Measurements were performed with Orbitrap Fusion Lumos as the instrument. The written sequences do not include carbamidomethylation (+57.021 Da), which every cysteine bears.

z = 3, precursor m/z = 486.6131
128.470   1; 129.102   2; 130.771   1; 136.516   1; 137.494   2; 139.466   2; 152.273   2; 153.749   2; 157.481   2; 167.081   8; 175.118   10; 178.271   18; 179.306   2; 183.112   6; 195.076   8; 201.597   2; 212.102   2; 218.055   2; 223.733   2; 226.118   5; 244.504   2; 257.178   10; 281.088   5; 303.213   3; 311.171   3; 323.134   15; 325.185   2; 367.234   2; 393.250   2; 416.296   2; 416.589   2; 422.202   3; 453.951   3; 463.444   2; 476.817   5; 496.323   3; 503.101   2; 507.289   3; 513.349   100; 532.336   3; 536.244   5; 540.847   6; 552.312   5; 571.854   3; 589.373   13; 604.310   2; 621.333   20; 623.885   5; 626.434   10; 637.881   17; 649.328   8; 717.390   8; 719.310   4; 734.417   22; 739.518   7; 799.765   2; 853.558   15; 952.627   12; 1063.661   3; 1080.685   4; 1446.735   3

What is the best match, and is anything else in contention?
LS[Phospho]PQVNLLPIKR
Reliability: very high, 99%

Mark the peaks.
175.12 [y1], 183.11 [b2-H3PO4], 226.12 [int. PQ], 257.18 [y4^2], 281.09 [b2], 303.21 [y2], 325.19 [int. PQV], 393.25 [y10^3], 416.30 [y3], 453.95 [p-H3PO4^3], 476.82 [y8^2], 496.32 [y4-NH3], 507.29 [b5-H3PO4], 513.35 [y4], 532.34 [y9-NH3^2], 540.85 [y9^2], 552.31 [int. PQVNL], 589.37 [y10^2], 621.33 [b6-H3PO4], 623.89 [y11-H3PO4^2], 626.43 [y5], 719.31 [b6], 734.42 [b7-H3PO4], 739.52 [y6], 853.56 [y7], 952.63 [y8], 1063.66 [y9-NH3], 1080.69 [y9]